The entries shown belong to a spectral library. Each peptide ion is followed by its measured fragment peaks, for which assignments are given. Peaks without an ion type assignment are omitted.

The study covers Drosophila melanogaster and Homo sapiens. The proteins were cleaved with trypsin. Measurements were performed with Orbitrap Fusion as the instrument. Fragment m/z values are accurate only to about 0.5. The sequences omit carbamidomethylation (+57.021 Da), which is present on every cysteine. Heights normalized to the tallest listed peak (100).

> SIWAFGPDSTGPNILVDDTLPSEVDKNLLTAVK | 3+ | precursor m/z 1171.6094
130.1 8 y1-NH3
147.1 7 y1
159.0 89 immonium W
173.1 21 a2
201.1 18 b2
300.1 6 y3-NH3
369.1 6 b3-H2O
387.2 68 b3
388.1 15 b3 M+1
401.1 10 y4-NH3
418.2 17 y4
430.2 16 a4
440.2 31 b4-H2O
441.1 10 b4-H2O M+1
458.2 100 b4
459.1 42 b4 M+1
531.2 10 y5
577.2 12 a5
587.2 14 b5-H2O
605.1 17 b5
644.3 21 y6 or b6-H2O
662.2 17 b6
707.5 61 y13++
758.4 7 y7
764.0 7 y14++
814.5 7 y15++
886.5 14 y8
887.5 7 y8 M+1
929.5 8 y17++
951.4 34 y27+++
970.4 38 y28+++
1019.4 39 y29+++
1035.7 22 y19++
1092.6 7 y20++
1100.5 7 y10
1197.8 14 y22++
1226.3 23 y23++
1413.6 8 y13
1455.2 15 y28++
Conf.: 99%